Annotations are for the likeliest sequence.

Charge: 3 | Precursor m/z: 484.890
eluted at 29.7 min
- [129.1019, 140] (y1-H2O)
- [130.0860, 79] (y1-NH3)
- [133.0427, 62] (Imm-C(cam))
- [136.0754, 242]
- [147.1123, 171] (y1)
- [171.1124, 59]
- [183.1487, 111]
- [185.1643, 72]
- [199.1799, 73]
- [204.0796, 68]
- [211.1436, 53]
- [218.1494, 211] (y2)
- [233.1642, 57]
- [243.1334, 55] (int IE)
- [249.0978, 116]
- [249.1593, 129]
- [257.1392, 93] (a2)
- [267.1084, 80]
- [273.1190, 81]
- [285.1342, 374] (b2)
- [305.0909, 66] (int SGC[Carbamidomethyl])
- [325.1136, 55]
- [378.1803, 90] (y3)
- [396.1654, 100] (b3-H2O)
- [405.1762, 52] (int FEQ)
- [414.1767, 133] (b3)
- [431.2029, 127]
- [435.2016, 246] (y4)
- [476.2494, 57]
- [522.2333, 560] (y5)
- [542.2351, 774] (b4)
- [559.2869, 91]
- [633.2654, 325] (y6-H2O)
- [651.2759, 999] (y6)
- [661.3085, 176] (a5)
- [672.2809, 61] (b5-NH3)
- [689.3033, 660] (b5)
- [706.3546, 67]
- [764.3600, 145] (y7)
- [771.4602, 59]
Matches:
* HFEQFIESGC[Carbamidomethyl]AK, 0.99
Modifications: carbamidomethylation on C10
Chemical formula: C64H93N17O20S
Share of listed intensity explained: 78%
Cleavages seen: 10 of 11
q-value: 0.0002
Protein match: Bifunctional chorismate mutase/prephenate dehydratase (pheA, P0A9J9)
Neutral mass: 1451.648 Da

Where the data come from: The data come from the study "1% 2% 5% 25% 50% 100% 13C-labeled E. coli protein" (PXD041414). This sample is of Escherichia coli origin. Recorded for this sample: material: cells; medium: M9 minimal medium with glucose; extract: TCA-acetone protein extract, FASP tryptic digest; treatment: 13C-glucose labelling; dose: 5% 13C atom abundance. Digestion protease: trypsin. MS2 spectra: HCD, acquired on Orbitrap Fusion.